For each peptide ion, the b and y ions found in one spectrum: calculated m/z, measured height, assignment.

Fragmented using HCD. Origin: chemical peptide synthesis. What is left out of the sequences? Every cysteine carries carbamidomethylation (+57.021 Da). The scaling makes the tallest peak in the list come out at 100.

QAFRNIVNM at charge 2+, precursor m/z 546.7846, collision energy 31
150.0583 89 y1
200.1030 10 b2
264.1013 77 y2
309.1613 5 b5(2+)
363.1697 9 y3
365.7034 20 b6(2+)
472.2591 14 b8(2+)
617.3154 14 b5
730.3995 44 b6
746.3978 4 y6
829.4679 100 b7
893.4662 25 y7
943.5108 18 b8
964.5033 9 y8

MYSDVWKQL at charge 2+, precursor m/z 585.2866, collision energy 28
132.1019 14 y1
260.1605 13 y2
295.1111 54 b2
382.1431 12 b3
388.2554 40 y3
497.1701 16 b4
574.3348 34 y4
596.2385 12 b5
673.4032 14 y5
782.3178 10 b6
788.4301 15 y6
875.4622 100 y7
910.4128 6 b7
1038.5255 40 y8

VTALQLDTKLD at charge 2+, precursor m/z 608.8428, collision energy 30
134.0448 10 y1
201.1234 94 b2
247.1288 31 y2
272.1605 47 b3
375.2238 37 y3
385.2445 41 b4
416.7242 16 y7(2+)
473.2662 12 y8(2+)
476.2715 53 y4
513.3031 25 b5
591.2985 75 y5
626.3872 12 b6
704.3825 100 y6
741.4141 10 b7
832.4411 80 y7
842.4618 20 b8
945.5251 57 y8
970.5568 16 b9
1016.5623 82 y9
1117.6100 35 y10

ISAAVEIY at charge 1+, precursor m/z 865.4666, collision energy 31
182.0812 32 y1
201.1234 23 b2
272.1605 42 b3
295.1652 26 y2
343.1976 100 b4
442.2660 42 b5
571.3086 72 b6
684.3926 6 b7

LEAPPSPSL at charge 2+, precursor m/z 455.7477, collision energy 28
132.1019 54 y1
219.1339 28 y2
243.1339 67 b2
314.1711 15 b3
316.1867 100 y3
403.2187 7 y4
411.2238 8 b4
500.2715 6 y5
595.3086 51 b6
597.3243 46 y6
668.3614 15 y7
779.3934 22 b8

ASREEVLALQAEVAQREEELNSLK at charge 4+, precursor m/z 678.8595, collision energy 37
147.1128 23 y1
260.1969 12 y2
336.6692 2 b6(2+)
347.2289 12 y3
393.2112 6 b7(2+)
428.7298 8 b8(2+)
461.2718 10 y4
485.2718 2 b9(2+)
559.2960 2 y9(2+)
573.2627 26 b5
574.3559 6 y5
584.8196 2 b11(2+)
623.3253 4 y10(2+)
658.8439 19 y11(2+)
672.3311 43 b6
703.3985 4 y6
708.3781 19 y12(2+)
772.8994 28 y13(2+)
785.4152 51 b7
808.4179 52 y14(2+)
832.4411 2 y7
856.4523 100 b8
872.4472 28 y15(2+)
928.9893 9 y16(2+)
961.4836 3 y8
964.5078 5 y17(2+)
969.5364 20 b9
1097.5950 3 b10
1117.5848 2 y9
1316.6804 2 y11
1415.7489 2 y12